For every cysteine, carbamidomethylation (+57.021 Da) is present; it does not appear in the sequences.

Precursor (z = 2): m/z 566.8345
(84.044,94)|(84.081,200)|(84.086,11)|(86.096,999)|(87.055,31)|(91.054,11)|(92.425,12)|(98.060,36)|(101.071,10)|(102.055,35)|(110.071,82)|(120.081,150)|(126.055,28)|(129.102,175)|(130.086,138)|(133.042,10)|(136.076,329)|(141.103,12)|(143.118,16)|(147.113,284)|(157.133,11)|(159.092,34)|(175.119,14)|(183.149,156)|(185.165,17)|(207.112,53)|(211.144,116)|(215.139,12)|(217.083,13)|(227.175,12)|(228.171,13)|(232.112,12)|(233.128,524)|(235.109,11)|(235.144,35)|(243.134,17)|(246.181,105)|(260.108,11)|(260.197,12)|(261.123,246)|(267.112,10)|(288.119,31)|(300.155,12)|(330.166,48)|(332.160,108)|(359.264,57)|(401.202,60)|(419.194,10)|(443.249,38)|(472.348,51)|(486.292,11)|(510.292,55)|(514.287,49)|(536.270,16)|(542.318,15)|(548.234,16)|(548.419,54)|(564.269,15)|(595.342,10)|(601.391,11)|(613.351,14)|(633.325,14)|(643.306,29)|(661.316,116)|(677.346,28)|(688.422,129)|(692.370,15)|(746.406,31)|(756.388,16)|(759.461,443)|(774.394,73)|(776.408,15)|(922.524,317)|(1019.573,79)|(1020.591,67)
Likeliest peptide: IPYASELLVK (confident)
Elemental formula: C54H89N11O15 | Calculated mass: 1131.6540 Da | Intensity explained: 84% | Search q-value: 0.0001 | Taxon: Helicobacter pylori | Measured neutral mass: 1131.654 Da
Marked peaks: 84.04 (immonium E-H2O), 84.08 (immonium K-NH3), 86.10 (immonium L/I), 102.06 (immonium E), 129.10 (y1-H2O), 130.09 (y1-NH3), 136.08 (immonium Y), 147.11 (y1), 183.15 (a2), 207.11 (internal-YA-CO), 211.14 (b2), 215.14 (internal-EL-CO), 217.08 (internal-SE), 227.18 (internal-LL), 228.17 (y2-H2O), 233.13 (internal-PY-CO), 235.11 (internal-YA), 243.13 (internal-EL), 246.18 (y2), 261.12 (internal-PY), 288.12 (internal-ASE), 330.17 (internal-SEL), 332.16 (internal-PYA), 359.26 (y3), 401.20 (internal-ASEL), 419.19 (internal-PYAS), 443.25 (internal-SELL), 472.35 (y4), 510.29 (y9(2+)), 548.23 (internal-PYASE), 601.39 (y5), 633.33 (a6), 643.31 (b6-H2O), 661.32 (b6), 688.42 (y6), 756.39 (b7-H2O), 759.46 (y7), 922.52 (y8), 1019.57 (y9)

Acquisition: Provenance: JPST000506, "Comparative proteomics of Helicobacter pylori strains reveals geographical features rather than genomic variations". Recorded for this sample: organism: Helicobacter pylori. The digesting enzyme was trypsin.